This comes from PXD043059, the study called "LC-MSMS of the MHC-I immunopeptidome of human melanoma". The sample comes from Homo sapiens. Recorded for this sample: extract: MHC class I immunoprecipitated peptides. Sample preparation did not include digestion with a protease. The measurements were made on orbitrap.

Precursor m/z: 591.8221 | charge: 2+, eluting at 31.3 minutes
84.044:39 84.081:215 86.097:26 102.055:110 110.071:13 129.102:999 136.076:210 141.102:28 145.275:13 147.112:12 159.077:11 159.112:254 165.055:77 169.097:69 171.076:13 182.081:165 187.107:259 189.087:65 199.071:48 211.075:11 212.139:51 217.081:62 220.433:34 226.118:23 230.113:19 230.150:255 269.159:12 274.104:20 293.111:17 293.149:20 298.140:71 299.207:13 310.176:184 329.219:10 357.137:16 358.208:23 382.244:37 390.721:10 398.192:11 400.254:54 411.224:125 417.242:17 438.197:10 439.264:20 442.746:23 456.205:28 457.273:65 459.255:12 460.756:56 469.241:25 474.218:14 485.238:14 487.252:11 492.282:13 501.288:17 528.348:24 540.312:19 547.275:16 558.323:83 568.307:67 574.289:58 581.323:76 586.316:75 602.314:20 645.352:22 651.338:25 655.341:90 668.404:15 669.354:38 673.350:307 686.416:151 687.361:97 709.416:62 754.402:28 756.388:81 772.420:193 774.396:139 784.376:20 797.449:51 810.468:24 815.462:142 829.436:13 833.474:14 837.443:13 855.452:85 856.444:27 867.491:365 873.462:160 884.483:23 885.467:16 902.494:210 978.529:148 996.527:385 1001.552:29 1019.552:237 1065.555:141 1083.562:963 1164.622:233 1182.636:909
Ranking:
* VSEGTKAVTKY (99%)
Mods: none
Molecular formula: C52H87N13O18
Calculated mass: 1181.6292 Da
Precursor error: +0.4 ppm
Observed mass: 1181.630 Da
Annotation: 84.04 (imm(E-H2O)), 84.08 (imm(K-NH3)), 102.06 (imm(E)), 136.08 (imm(Y)), 159.08 (internal GT), 159.11 (a2), 169.10 (b2-H2O), 182.08 (y1), 187.11 (b2), 189.09 (internal SE-CO), 199.07 (internal SE-H2O), 212.14 (internal TK-H2O), 217.08 (internal SE), 230.15 (internal TK), 274.10 (internal SEG), 293.15 (y2-NH3), 298.14 (b3-H2O), 299.21 (internal KAV), 310.18 (y2), 329.22 (internal VTK), 358.21 (internal GTKA), 400.25 (internal TKAV), 411.22 (y3), 456.21 (b5-H2O), 474.22 (b5), 492.28 (y4-H2O), 501.29 (b10++), 581.32 (y5), 602.31 (b6), 645.35 (a7), 655.34 (b7-H2O), 673.35 (b7), 709.42 (y6), 754.40 (b8-H2O), 772.42 (b8), 810.47 (y7), 855.45 (b9-H2O), 856.44 (b9-NH3), 867.49 (y8), 873.46 (b9), 978.53 (y9-H2O), 996.53 (y9), 1001.55 (b10), 1065.56 (y10-H2O), 1083.56 (y10), 1182.64 (p)